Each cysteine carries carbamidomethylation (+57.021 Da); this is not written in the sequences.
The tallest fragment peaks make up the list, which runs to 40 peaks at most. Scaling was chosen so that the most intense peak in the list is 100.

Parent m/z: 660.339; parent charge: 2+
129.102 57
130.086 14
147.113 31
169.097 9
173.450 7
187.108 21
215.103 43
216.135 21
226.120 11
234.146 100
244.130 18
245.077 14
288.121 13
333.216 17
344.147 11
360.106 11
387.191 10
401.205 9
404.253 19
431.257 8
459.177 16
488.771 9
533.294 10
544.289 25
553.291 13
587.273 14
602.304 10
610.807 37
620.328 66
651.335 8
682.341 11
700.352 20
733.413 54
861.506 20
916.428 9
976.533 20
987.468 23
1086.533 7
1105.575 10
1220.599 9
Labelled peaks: 147.113 (y1 +K); 234.146 (y2 +S); 333.216 (y3 +V); 404.253 (y4 +A); 533.294 (y5 +E); 620.328 (y6 +S); 733.413 (y7 +I); 861.506 (y8 +K); 431.257 (y8(2+)); 976.533 (y9 +D); 488.771 (y9(2+)); 1105.575 (y10 +E); 553.291 (y10(2+)); 1220.599 (y11 +D); 610.807 (y11(2+)); 215.103 (b2 +VD); 344.147 (b3 +E); 459.177 (b4 +D); 587.273 (b5 +K); 700.352 (b6 +I); 916.428 (b8 +SE); 987.468 (b9 +A); 1086.533 (b10 +V); 129.102 (y1-18); 130.086 (y1-17); 216.135 (y2-18); 544.289 (y10-18(2+)); 682.341 (b6-18); 187.108 (a2); 651.335 (parent-18(2+)); 244.130 (int(DK)); 245.077 (int(DE)); 288.121 (int(SEA)); 360.106 (int(DED)); 387.191 (int(SEAV)); 401.205 (int(ISEA))
Candidate sequences:
* VDEDKISEAVSK - firm
Calculated mass: 1318.6616 Da
Explained intensity: 96%

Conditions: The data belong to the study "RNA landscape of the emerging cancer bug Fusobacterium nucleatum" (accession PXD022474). This sample is of Fusobacterium nucleatum subsp. nucleatum ATCC 23726 origin. Sample details: strain: ATCC 23726. The protein sample was treated with trypsin for digestion. The peptide ions were fragmented by HCD; the mass spectrometer was Orbitrap Fusion.